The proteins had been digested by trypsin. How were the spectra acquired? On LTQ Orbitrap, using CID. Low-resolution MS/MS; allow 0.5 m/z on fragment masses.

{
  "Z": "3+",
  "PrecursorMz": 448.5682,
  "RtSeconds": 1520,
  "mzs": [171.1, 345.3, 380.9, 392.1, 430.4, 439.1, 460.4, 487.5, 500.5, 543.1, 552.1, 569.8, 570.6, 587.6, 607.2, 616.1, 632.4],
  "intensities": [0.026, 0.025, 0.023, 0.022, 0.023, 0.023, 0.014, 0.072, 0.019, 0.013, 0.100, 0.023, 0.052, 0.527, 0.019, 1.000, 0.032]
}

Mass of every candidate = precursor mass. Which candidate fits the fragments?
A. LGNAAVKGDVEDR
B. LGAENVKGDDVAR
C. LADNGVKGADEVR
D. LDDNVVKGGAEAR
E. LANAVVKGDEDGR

LGAENVKGDDVAR, listed as B.

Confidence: 0.99
Assignments: 171.1 is b2+, 345.3 is y3+, 380.9 is y7++, 392.1 is y11+++, 430.4 is y8++, 460.4 is y4+, 487.5 is y9++, 552.1 is y10++, 587.6 is y11++, 616.1 is y12++, 632.4 is y6+